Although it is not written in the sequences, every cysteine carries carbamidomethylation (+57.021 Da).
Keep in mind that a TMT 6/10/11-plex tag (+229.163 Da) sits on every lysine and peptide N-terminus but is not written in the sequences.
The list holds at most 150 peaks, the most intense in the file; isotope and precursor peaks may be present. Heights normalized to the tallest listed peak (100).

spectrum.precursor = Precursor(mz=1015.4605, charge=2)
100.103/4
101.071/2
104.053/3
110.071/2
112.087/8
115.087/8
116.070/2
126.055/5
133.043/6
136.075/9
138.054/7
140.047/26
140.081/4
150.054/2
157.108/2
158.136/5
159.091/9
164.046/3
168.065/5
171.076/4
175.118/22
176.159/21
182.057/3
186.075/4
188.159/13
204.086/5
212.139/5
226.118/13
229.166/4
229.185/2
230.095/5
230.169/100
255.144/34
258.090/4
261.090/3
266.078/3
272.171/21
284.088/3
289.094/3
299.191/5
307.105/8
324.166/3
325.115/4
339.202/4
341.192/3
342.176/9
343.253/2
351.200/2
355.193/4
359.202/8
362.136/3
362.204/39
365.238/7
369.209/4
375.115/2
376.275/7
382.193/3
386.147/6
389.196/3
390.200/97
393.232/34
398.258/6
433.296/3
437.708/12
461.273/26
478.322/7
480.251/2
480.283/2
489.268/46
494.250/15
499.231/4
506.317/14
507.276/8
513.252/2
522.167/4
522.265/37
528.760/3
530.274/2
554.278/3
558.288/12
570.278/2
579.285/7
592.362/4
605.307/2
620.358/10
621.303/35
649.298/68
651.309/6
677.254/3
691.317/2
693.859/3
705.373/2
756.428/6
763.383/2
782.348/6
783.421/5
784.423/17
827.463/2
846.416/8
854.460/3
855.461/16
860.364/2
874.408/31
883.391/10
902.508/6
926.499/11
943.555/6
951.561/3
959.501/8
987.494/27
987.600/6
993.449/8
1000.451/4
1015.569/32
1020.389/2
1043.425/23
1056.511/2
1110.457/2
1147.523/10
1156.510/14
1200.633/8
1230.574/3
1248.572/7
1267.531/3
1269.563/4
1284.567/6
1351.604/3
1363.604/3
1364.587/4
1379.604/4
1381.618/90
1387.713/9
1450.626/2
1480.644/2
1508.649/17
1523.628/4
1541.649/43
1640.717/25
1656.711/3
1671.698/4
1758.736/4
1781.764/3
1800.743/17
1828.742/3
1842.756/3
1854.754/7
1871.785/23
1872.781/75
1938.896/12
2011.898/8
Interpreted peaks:
ion	m/z
y1 +R	175.118
y2 +P	272.171
y3 +S	359.202
y4 +Y	522.265
y5 +E	651.309
y6 +M	782.348
y7 +T	883.391
y8 +C	1043.425
y9 +I	1156.510
y10 +Q	1284.567
y11 +P	1381.618
y11²⁺	691.317
y12 +C	1541.649
y13 +V	1640.717
b1 +C	390.200
b2 +V	489.268
b3 +C	649.298
b5 +PQ	874.408
b6 +I	987.494
b7 +C	1147.523
b8 +T	1248.572
b9 +M	1379.604
b10 +E	1508.649
b12 +YS	1758.736
y1-H2O	157.108
y2-NH3	255.144
y3-H2O	341.192
y3-NH3	342.176
y10-NH3	1267.531
y11-H2O	1363.604
y11-NH3	1364.587
y12-H2O	1523.628
a1	362.204
a2	461.273
a3	621.303
a5	846.416
a6	959.501
internal PQ	226.118
internal CP-CO	230.095
internal CP	258.090
internal ME	261.090
internal PQI	339.202
internal TME	362.136
internal CPQ	386.147
internal CPQI	499.231
internal CTME	522.167
immonium Q	101.071
immonium M	104.053
immonium R-NH3	112.087
immonium C(cam)	133.043
immonium Y	136.075
intact tag	230.169
Top candidate: CVCPQICTMEYSPR - 99%
PTMs: only the fixed ones
Elemental formula: C81[13C]4H137N22[15N]O26S4
Theoretical neutral mass: 2028.9093 Da
Error: -1.4 ppm
Explained intensity: 59%
Precursor neutral mass: 2028.906 Da
Order taken from the database: none

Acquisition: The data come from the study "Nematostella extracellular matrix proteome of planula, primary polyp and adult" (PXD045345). The sample analysed here came from Nematostella vectensis. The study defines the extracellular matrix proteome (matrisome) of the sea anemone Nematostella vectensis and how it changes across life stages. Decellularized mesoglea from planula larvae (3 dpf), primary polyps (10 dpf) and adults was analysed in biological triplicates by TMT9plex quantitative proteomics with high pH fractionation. Recorded for this sample: material: decellularized mesoglea (extracellular matrix). The proteins underwent trypsin digestion. Measured on Q Exactive.